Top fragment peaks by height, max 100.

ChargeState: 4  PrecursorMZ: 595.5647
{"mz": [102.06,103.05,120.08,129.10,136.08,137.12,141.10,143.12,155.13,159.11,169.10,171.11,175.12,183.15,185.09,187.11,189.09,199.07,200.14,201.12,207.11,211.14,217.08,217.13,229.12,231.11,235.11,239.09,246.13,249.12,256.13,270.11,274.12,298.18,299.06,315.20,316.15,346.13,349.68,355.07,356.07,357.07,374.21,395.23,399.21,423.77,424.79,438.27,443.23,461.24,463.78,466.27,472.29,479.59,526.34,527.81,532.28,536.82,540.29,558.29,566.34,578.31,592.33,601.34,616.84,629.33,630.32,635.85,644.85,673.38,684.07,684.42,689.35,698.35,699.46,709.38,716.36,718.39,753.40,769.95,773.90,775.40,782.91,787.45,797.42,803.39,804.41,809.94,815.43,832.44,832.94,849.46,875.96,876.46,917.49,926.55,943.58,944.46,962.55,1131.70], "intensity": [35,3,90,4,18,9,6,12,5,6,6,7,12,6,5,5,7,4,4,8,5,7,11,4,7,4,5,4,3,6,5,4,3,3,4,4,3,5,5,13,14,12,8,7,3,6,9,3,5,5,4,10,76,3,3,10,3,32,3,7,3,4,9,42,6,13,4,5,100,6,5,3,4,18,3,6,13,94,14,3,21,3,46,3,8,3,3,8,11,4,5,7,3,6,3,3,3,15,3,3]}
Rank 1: APSPLYSVEFSEEPFGVIVRR
Probability correct: 0.99
Other possibilities: none
Modifications: none | Elemental formula: C110H167N27O32 | Explained intensity: 78% | Cleavages seen: 14 of 20 | From protein: Lysosomal alpha-glucosidase (GAA, P10253) | Residues: 204-224 | Species: Homo sapiens | Observed mass: 2378.230 Da
Fragment assignments: 644.85: y11++; 718.39: y12++; 120.08: Imm-F; 472.29: y8++; 782.91: y13++; 601.34: y10++; 102.06: Imm-E; 536.82: y9++; 773.90: y13-H2O++; 698.35: b7-H2O; 136.08: Imm-Y; 944.46: b9; 716.36: b7; 629.33: b6; 175.12: y1; 815.43: b8; 217.08: internal-SE; 466.27: b5; 527.81: y9-H2O++; 592.33: y10-H2O++; 201.12: internal-VE-CO; 797.42: b8-H2O; 374.21: internal-PLY; 395.23: internal-PSPL; 229.12: internal-VE; 558.29: internal-PSPLY; 211.14: internal-PL; 189.09: internal-SE-CO; 183.15: internal-PL-CO; 709.38: y12-H2O++; 169.10: b2; 159.11: internal-SV-CO; 141.10: a2; 423.77: y7++; 876.46: y15++ isotope; 187.11: internal-SV; 832.94: y14++ isotope; 461.24: internal-SPLY; 207.11: internal-FS-CO; 185.09: internal-PS; 235.11: internal-FS; 635.85: y11-H2O++; 256.13: b3; 463.78: y8-NH3++; 315.20: y8+++; 199.07: internal-SE-H2O; 832.44: y14++; 526.34: y4-NH3; 875.96: y15++; 926.55: y8-NH3; 298.18: internal-SPL; 699.46: y6; 438.27: a5; 316.15: internal-SVE; 943.58: y8

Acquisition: Sample from Homo sapiens. Experimental condition: material: prostate tissue (FFPE radical prostatectomy); extract: whole cell protein extract, SAX fractionated; method: Super-SILAC spike-in reference, Q Exactive. Digest: trypsin. Ion dissociation was performed by HCD.